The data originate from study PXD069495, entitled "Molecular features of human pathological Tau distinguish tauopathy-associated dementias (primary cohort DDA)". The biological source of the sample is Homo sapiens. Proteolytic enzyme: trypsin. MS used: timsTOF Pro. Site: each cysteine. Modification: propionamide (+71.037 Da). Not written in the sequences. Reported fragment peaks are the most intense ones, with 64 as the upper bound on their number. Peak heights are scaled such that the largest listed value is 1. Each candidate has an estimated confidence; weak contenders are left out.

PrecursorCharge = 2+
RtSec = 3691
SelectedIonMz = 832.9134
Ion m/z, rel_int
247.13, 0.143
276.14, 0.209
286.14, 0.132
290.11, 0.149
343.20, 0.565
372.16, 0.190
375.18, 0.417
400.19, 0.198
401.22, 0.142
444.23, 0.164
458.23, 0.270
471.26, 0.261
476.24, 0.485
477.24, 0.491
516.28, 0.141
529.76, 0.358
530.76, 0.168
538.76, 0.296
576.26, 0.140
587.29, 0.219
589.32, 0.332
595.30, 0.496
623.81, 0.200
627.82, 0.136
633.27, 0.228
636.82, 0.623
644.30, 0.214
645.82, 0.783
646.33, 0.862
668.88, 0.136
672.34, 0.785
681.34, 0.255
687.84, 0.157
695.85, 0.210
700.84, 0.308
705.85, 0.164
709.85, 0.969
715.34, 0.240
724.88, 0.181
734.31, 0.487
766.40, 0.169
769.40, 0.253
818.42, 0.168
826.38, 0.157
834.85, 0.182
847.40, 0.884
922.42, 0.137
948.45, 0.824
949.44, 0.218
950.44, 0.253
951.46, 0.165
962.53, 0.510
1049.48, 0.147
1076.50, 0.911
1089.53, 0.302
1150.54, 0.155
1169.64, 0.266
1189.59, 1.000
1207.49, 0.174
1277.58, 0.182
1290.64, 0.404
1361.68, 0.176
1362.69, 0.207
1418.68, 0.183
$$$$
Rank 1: KACGDSTLTQITAGLD, very high, 99%
Modifications: only the fixed ones; Share of listed intensity explained: 66%; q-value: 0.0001; Species: Homo sapiens; Peptide ends: one end was not made by the enzyme; Order not fixed by the main ion series: K1-S6
Annotation: 247.13: y2; 286.14: y3-H2O; 343.20: internal-LTQ; 375.18: y4; 458.23: y5-H2O; 476.24: y5; 529.76: b10-H2O²⁺; 538.76: b10²⁺; 589.32: y6; 595.30: b11²⁺; 633.27: b6; 636.82: b12-H2O²⁺; 645.82: b12²⁺; 646.33: b12²⁺ isotope; 672.34: b13-H2O²⁺; 681.34: b13²⁺; 700.84: b14-H2O²⁺; 709.85: b14²⁺; 734.31: b7; 766.40: b15²⁺; 818.42: y8; 847.40: b8; 948.45: b9; 1076.50: b10; 1189.59: b11; 1290.64: b12; 1361.68: b13; 1362.69: b13 isotope; 1418.68: b14